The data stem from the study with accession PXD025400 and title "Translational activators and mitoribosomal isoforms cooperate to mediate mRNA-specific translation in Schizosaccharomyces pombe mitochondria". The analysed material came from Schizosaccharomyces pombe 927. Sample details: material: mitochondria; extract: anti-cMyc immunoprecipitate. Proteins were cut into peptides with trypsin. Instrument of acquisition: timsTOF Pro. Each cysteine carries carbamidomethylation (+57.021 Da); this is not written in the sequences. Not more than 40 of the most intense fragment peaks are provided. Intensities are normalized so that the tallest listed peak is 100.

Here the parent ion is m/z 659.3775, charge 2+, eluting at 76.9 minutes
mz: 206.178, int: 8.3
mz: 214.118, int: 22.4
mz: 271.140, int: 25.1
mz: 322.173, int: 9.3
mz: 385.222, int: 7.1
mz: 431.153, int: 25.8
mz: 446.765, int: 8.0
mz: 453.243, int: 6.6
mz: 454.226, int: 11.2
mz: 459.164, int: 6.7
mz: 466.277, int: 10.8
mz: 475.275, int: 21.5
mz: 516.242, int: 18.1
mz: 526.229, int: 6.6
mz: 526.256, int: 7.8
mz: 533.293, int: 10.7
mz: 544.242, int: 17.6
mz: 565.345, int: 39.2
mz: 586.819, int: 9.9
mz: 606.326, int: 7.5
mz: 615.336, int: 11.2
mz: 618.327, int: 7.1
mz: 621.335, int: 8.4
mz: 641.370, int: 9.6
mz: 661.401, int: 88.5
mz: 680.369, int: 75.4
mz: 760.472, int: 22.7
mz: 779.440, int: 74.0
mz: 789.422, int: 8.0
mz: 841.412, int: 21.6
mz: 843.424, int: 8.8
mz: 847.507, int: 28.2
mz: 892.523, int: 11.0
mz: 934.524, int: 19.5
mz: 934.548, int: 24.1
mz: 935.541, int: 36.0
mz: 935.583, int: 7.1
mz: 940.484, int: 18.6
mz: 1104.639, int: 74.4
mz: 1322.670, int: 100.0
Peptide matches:
1. NVGISSVPIYLR 0.99
Modified residues: none | Chemical formula: C60H100N16O17 | Theoretical neutral mass: 1316.7452 Da | Precursor mass error: -3.6 ppm | Backbone bonds with an ion: 6 of 11 | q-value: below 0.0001 | Protein: Vacuolar protein sorting-associated protein 1 (vps1, Q9URZ5) | Position in protein: 129-140 | Species: Schizosaccharomyces pombe
Assignments: 214.118 is b2, 271.140 is b3, 453.243 is b5-H2O, 454.226 is b5-NH3, 661.401 is y5, 760.472 is y6, 847.507 is y7, 934.524 is y8, 1104.639 is y10